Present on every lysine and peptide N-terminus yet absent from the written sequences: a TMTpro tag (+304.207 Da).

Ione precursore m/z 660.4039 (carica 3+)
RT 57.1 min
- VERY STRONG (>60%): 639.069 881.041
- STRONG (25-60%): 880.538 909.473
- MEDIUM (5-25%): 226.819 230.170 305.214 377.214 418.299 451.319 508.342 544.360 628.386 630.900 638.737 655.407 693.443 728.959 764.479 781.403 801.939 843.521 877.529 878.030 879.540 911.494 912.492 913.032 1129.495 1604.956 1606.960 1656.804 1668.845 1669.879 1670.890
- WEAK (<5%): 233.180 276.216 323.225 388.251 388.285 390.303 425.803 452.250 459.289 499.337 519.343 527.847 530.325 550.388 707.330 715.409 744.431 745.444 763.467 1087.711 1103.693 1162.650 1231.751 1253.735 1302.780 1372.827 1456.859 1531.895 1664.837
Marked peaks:
mz,ion
305.214,intact tag
451.319,y1
452.250,b1
459.289,b2-CH4SO
508.342,y2
530.325,b3-CH4SO
544.360,y4²⁺
639.069,prec-CH4SO³⁺
655.407,y3
693.443,y8²⁺
715.409,b6-CH4SO
728.959,y9²⁺
764.479,y10²⁺
1087.711,y4
Putative peptide: M(+15.99)AAGAGIKFGK
Confidence: fairly high
Mods: oxidation on M1 | Precursor error: +2.2 ppm | Backbone bonds with an ion: 7 of 10 | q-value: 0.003 | Source protein: Major outer membrane protein (Bd0427, Q6MQN4) | Location: 313-323 | Neutral mass: 1978.190 Da

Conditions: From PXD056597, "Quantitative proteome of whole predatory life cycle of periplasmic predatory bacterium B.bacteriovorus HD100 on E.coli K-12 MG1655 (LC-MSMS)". Sample from Bdellovibrio bacteriovorus HD100. The sample: strain: HD100 and K-12 MG1655; material: cell pellet; genotype: wild type; medium: Ca/HEPES buffer. The protease here was trypsin. Note that the instrument was Orbitrap Fusion Lumos.